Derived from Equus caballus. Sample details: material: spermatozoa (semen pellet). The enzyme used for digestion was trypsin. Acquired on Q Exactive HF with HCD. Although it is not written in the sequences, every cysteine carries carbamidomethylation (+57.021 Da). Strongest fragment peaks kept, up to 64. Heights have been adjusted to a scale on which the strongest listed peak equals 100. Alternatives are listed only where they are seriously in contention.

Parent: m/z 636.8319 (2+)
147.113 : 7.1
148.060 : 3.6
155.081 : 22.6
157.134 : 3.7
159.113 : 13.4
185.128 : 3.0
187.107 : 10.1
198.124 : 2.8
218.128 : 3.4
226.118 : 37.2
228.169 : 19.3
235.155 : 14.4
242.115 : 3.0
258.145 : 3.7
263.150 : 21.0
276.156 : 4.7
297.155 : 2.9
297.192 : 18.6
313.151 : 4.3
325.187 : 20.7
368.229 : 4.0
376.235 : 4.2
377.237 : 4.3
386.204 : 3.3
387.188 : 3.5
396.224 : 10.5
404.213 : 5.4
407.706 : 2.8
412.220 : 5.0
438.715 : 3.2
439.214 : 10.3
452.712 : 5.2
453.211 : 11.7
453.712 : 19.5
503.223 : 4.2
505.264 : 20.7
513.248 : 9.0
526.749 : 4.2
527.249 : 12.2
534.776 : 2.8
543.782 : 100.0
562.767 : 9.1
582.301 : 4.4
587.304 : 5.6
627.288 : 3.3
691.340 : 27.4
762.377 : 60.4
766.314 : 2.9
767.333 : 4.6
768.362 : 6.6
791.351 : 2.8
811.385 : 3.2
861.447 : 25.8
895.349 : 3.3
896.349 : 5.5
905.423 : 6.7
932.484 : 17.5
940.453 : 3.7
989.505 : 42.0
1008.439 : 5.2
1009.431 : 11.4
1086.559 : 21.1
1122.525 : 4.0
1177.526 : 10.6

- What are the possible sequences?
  {"VSPGAVAWTQEK": "very strong, 99%"}

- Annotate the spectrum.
  y1+	147.113
int(PG)	155.081
a2+	159.113
b2+	187.107
int(PGA)	226.118
int(SPG)	242.115
y2-H2O+	258.145
y2+	276.156
int(SPGA)	313.151
int(PGAV)	325.187
y3-H2O+	386.204
y3-NH3+	387.188
int(PGAVA)	396.224
y3+	404.213
b5+	412.220
y4+	505.264
y10-H2O++	534.776
y10++	543.782
int(PGAVAW)	582.301
y11++	587.304
y5+	691.340
y6+	762.377
y7+	861.447
y8+	932.484
y9+	989.505
y10+	1086.559